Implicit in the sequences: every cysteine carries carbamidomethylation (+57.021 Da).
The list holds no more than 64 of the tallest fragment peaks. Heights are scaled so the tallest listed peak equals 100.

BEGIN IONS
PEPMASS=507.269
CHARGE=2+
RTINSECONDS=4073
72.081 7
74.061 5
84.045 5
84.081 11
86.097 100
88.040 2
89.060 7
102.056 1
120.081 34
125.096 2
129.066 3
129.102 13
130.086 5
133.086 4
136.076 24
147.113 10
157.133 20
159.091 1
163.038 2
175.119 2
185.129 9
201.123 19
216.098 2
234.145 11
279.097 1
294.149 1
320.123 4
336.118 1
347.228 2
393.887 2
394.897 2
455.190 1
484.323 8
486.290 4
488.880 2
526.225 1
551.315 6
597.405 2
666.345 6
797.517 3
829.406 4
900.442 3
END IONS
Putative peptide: LAYDGFLSK (99%)
Molecular formula: C48H72N10O14
Calculated mass: 1012.5229 Da
Bond coverage: 7 of 8
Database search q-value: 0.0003
Observed mass: 1012.523 Da
Ion assignments:
147.113	y1 +K
234.145	y2 +S
347.228	y3 +L
551.315	y5 +GF
666.345	y6 +D
829.406	y7 +Y
900.442	y8 +A
185.129	b2 +LA
129.102	y1-H2O
130.086	y1-NH3
157.133	a2
201.123	int(LS)
279.097	int(YD)
320.123	int(DGF)
336.118	int(YDG)
84.081	Imm-K-NH3
86.097	Imm-L/I
88.040	Imm-D
120.081	Imm-F
136.076	Imm-Y

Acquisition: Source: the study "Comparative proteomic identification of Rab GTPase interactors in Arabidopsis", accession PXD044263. The sample was sourced from Arabidopsis thaliana. The proteins were cleaved with trypsin. The peptides were measured on Q Exactive.